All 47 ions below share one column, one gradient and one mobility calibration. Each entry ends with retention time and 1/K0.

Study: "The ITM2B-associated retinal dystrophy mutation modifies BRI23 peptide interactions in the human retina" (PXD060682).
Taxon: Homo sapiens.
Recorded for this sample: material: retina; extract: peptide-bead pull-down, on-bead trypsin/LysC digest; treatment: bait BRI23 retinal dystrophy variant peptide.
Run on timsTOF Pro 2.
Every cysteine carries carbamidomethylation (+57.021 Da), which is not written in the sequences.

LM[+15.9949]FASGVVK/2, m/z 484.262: 21.6 min, 1/K0 0.837
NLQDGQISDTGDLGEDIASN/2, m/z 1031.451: 29.2 min, 1/K0 1.175
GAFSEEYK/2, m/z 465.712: 12.2 min, 1/K0 0.806
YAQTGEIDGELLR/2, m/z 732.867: 25.8 min, 1/K0 1.031
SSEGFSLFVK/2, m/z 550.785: 33.2 min, 1/K0 0.878
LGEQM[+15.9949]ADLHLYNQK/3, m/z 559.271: 25.8 min, 1/K0 0.870
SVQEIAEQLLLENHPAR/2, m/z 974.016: 40.1 min, 1/K0 1.230
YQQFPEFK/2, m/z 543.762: 24.8 min, 1/K0 0.871
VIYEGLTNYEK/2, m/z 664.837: 23.9 min, 1/K0 0.978
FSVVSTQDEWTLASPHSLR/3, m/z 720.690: 33.3 min, 1/K0 0.985
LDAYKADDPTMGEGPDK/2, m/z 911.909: 14.4 min, 1/K0 1.131
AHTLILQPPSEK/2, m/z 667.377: 19.5 min, 1/K0 0.980
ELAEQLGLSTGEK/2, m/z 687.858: 23.8 min, 1/K0 0.983
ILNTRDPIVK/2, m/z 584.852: 14.8 min, 1/K0 0.925
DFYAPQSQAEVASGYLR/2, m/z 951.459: 31.5 min, 1/K0 1.139
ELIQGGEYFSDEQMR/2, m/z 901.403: 28.8 min, 1/K0 1.106
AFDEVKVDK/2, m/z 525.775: 12.1 min, 1/K0 0.858
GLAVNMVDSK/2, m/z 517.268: 18.8 min, 1/K0 0.854
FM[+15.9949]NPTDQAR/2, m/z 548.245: 13.3 min, 1/K0 0.880
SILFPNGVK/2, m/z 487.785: 27.5 min, 1/K0 0.818
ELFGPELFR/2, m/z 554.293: 37.3 min, 1/K0 0.878
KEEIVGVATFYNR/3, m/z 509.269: 26.4 min, 1/K0 0.837
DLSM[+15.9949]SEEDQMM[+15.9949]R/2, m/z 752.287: 23.2 min, 1/K0 0.996
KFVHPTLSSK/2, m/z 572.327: 9.6 min, 1/K0 0.908
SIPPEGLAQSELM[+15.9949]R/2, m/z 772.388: 29.5 min, 1/K0 1.040
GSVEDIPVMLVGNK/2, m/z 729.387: 35.5 min, 1/K0 0.994
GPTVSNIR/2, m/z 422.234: 10.0 min, 1/K0 0.776
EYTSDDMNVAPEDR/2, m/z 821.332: 15.2 min, 1/K0 1.034
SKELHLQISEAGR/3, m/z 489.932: 15.2 min, 1/K0 0.772
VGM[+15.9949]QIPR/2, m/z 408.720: 17.2 min, 1/K0 0.770
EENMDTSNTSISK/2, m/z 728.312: 9.0 min, 1/K0 0.961
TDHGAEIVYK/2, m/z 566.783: 10.5 min, 1/K0 0.880
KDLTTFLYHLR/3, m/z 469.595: 32.6 min, 1/K0 0.782
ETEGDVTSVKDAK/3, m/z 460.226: 7.6 min, 1/K0 0.774
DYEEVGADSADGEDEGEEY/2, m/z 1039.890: 23.5 min, 1/K0 1.139
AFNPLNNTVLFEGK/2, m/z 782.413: 37.0 min, 1/K0 1.045
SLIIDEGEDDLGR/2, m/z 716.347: 27.2 min, 1/K0 0.983
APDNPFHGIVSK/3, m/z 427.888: 21.8 min, 1/K0 0.767
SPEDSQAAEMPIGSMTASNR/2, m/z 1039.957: 23.7 min, 1/K0 1.167
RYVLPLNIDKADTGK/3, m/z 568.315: 25.2 min, 1/K0 0.878
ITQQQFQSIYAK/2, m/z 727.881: 23.6 min, 1/K0 1.010
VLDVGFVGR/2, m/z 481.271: 27.2 min, 1/K0 0.836
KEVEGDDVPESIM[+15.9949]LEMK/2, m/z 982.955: 33.2 min, 1/K0 1.153
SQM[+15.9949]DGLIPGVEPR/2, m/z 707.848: 30.4 min, 1/K0 0.987
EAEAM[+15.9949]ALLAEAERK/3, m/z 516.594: 33.5 min, 1/K0 0.818
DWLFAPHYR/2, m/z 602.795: 32.7 min, 1/K0 0.946
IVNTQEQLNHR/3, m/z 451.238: 8.6 min, 1/K0 0.758